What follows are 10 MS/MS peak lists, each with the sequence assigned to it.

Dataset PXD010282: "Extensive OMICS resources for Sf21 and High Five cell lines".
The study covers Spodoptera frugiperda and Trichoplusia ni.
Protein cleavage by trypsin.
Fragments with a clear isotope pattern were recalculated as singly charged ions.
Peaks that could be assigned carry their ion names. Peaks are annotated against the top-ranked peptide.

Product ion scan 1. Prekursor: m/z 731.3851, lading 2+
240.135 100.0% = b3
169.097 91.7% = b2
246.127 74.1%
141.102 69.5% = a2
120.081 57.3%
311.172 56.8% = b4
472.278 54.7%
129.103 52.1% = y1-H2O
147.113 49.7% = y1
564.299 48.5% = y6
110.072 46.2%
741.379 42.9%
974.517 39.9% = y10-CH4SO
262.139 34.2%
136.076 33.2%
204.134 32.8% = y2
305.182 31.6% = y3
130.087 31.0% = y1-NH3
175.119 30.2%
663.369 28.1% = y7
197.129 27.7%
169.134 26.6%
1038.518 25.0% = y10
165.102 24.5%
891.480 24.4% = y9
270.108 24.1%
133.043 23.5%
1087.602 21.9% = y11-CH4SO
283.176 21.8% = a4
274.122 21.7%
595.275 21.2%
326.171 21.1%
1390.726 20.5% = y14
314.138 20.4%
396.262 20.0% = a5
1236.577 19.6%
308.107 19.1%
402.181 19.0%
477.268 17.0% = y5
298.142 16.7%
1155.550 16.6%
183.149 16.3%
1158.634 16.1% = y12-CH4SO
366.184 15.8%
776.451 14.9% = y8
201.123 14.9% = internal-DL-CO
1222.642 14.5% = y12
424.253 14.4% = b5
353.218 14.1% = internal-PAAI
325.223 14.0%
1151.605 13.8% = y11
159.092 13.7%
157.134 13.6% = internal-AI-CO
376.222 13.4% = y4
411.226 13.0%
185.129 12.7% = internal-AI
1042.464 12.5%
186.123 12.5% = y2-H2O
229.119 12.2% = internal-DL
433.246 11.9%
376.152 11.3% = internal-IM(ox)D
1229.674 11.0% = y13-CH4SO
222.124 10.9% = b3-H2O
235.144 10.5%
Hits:
1. APAAIM(ox)DLVSTATGK (prob. 99%)

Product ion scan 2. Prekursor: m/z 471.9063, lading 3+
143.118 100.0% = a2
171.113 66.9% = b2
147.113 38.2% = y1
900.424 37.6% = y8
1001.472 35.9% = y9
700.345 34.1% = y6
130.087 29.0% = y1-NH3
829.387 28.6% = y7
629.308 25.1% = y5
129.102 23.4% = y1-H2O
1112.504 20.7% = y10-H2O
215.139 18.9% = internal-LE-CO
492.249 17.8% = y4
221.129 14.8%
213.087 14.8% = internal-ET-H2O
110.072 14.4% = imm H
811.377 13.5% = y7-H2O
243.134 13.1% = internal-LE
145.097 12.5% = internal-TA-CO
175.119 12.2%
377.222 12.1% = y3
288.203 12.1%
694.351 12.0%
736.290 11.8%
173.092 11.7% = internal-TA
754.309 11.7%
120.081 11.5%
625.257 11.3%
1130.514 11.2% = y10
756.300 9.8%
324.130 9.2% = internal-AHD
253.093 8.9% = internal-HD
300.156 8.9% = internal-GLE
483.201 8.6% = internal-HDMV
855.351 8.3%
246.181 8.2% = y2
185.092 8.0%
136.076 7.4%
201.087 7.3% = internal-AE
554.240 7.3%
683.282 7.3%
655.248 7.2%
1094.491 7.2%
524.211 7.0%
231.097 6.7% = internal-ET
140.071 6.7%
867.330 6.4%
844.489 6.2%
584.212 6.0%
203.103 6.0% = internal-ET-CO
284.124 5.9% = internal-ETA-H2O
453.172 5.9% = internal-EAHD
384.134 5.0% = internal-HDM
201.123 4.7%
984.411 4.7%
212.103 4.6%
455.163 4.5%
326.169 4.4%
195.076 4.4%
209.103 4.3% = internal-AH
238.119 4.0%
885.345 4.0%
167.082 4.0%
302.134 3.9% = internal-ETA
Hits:
1. IGLETAEAHDMVK (prob. 99%)

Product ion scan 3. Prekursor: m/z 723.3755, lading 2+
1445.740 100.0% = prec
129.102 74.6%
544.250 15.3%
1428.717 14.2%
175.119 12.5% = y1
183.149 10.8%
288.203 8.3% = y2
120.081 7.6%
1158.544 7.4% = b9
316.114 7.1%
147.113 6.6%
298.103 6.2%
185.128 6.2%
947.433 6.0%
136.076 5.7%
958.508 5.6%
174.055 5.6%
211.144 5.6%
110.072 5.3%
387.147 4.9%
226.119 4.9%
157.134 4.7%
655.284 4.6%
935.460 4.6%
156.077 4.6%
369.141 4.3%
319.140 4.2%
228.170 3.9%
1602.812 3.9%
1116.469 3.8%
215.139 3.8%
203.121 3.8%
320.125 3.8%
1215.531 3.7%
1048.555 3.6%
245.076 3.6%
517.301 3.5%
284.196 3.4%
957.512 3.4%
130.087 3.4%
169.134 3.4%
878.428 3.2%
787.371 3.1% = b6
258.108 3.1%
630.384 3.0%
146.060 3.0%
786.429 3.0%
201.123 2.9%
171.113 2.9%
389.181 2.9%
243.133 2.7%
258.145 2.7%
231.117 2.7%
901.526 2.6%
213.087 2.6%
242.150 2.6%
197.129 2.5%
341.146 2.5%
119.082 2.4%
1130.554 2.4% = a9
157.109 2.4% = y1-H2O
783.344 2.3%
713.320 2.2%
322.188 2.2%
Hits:
1. RQMEIELEELR (prob. 90%)

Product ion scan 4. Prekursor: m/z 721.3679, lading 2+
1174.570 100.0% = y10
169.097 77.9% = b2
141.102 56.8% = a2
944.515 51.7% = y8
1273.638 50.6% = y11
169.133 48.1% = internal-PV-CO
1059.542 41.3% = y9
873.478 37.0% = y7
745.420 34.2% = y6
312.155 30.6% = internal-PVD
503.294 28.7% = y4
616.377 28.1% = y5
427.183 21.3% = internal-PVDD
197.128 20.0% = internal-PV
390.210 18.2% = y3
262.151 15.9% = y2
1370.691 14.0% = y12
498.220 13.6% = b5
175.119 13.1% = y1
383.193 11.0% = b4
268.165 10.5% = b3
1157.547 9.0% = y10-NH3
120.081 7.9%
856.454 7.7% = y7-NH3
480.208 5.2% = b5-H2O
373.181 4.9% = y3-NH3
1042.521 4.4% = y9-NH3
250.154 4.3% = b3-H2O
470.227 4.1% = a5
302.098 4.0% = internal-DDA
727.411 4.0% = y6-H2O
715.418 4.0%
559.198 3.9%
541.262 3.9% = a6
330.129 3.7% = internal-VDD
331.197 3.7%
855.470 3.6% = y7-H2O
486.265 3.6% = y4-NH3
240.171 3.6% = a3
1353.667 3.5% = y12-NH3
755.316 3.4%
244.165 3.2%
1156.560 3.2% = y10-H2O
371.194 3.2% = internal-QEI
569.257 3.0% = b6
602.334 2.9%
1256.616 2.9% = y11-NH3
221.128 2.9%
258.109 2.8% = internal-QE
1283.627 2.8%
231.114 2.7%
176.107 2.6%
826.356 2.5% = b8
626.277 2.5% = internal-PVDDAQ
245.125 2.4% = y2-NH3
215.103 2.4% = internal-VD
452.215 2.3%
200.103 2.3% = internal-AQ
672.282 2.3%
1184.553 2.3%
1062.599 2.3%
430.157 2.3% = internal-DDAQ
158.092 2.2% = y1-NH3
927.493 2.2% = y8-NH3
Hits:
1. APVDDAQEILQSR (prob. 99%)

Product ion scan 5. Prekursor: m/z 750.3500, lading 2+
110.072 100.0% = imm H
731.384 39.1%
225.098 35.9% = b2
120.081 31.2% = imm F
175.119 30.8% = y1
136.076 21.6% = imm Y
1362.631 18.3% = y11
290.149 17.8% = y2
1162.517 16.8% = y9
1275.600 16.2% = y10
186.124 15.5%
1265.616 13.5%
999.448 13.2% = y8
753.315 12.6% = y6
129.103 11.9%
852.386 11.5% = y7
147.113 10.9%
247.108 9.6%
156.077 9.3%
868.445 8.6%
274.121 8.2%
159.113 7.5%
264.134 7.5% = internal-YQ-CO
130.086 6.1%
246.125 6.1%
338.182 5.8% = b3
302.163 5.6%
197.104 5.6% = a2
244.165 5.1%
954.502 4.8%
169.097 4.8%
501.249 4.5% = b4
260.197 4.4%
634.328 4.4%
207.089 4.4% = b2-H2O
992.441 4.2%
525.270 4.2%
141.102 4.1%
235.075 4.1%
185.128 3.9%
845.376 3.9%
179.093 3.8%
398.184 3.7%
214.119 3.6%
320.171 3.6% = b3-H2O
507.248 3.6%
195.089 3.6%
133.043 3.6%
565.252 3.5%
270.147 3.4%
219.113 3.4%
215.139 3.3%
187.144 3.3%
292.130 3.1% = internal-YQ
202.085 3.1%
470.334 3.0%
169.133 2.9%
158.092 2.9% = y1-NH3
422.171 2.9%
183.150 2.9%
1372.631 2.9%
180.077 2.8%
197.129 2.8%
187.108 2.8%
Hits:
1. HSLYFVGYQDDR (prob. 99%)

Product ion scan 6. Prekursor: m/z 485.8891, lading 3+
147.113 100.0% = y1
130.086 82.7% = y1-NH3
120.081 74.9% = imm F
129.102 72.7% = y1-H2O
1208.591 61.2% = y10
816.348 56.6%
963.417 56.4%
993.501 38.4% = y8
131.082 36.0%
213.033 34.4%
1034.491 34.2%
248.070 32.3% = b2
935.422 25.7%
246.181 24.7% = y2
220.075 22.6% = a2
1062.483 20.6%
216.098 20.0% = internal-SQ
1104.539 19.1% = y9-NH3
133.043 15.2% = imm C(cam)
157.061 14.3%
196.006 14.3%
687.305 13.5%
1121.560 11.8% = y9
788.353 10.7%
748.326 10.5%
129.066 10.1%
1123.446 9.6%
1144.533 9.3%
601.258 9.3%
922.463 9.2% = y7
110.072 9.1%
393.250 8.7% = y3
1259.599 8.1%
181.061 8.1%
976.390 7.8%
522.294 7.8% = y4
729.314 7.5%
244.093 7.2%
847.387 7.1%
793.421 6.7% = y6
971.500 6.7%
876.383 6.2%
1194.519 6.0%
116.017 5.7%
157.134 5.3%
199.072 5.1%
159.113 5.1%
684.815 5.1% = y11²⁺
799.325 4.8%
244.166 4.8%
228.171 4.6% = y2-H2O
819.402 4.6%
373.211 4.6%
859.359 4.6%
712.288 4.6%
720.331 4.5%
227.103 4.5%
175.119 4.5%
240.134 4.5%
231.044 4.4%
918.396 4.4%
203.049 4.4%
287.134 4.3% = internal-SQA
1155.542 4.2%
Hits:
1. SC(cam)SQAERDEFVK (prob. 99%)

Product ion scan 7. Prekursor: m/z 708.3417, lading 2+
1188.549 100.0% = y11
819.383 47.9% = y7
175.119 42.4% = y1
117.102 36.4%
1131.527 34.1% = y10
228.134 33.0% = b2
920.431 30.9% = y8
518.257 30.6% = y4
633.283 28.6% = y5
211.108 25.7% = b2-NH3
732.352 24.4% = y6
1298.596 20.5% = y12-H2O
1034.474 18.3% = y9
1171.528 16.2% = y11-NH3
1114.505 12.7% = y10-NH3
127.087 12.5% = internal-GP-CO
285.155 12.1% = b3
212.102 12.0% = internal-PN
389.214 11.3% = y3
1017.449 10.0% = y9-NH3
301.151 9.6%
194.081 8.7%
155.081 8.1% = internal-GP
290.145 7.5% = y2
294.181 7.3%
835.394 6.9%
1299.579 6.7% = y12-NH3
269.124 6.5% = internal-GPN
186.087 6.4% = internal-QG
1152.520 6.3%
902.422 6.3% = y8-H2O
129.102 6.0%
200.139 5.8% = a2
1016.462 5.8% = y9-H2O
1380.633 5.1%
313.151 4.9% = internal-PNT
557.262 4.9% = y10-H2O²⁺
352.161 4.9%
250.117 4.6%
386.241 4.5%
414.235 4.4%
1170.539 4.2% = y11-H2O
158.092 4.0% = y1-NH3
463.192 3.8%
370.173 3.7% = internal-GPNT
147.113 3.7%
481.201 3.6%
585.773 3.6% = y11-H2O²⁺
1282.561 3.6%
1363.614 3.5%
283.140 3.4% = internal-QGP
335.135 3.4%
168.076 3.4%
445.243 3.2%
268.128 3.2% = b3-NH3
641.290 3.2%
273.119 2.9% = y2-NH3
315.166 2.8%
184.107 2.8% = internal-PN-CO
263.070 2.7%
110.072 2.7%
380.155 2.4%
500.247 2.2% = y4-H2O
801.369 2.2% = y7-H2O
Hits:
1. VQGPNTSVDEVDR (prob. 99%)

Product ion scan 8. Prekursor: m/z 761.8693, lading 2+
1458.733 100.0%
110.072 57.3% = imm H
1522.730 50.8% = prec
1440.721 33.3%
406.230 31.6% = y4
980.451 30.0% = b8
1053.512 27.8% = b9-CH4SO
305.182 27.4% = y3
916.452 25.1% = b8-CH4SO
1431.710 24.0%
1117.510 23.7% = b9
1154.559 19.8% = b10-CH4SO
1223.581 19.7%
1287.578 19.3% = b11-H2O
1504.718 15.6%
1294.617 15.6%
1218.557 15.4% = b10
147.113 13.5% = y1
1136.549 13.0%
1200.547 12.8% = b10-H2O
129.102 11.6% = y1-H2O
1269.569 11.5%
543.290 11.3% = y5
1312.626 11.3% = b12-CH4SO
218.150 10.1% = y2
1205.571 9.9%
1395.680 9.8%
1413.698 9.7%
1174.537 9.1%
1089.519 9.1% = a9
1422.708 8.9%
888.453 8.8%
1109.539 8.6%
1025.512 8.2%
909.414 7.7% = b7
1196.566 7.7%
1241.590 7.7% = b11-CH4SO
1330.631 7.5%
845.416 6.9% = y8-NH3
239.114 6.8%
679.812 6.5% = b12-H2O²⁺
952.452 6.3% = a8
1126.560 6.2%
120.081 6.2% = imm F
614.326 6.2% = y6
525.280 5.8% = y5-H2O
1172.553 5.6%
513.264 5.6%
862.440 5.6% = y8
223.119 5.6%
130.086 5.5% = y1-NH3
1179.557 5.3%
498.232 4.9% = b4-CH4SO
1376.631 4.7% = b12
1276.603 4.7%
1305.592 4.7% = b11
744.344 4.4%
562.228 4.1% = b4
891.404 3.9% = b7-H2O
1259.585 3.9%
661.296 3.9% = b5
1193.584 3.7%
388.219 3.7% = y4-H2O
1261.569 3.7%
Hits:
1. M(ox)REEVTFAHTSAK (prob. 98%)

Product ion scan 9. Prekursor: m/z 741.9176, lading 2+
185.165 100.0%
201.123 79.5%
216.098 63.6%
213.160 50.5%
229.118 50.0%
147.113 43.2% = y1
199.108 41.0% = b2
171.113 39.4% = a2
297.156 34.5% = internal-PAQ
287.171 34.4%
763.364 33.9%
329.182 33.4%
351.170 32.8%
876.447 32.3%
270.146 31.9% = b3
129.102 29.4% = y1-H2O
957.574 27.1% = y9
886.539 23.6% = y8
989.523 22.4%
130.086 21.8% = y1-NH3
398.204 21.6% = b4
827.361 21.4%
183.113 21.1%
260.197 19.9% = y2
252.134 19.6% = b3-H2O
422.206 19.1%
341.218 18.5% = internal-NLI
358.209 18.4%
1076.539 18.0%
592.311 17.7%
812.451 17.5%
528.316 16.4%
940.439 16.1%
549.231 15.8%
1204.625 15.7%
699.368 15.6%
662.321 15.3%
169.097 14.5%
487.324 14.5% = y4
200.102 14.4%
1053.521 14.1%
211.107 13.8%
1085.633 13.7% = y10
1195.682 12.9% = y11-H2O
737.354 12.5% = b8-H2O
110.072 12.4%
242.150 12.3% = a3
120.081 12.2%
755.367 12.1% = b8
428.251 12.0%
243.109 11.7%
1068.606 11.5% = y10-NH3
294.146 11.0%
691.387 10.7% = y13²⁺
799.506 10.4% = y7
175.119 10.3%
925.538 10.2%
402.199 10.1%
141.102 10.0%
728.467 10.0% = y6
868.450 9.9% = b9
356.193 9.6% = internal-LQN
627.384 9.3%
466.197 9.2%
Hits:
1. TPAQQASALQNLIK (prob. 99%)

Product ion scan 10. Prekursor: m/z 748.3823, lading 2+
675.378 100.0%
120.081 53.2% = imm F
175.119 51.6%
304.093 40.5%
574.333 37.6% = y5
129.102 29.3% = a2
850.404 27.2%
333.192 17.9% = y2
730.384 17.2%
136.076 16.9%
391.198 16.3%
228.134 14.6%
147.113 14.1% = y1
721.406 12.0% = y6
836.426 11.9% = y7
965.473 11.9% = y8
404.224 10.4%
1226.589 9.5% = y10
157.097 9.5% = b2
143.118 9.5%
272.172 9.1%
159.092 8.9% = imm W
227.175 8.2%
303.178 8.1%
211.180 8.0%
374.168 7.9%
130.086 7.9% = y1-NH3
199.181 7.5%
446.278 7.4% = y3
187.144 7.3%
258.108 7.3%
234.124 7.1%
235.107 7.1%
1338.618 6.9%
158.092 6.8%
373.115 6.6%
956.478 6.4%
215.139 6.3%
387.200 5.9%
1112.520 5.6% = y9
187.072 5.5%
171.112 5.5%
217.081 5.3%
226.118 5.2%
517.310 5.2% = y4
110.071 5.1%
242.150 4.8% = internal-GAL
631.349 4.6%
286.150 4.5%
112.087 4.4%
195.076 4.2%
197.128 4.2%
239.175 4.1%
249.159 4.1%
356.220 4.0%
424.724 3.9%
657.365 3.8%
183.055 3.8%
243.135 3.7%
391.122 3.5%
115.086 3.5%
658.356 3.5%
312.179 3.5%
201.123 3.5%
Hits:
1. GVINFEDFGALWK (prob. 99%)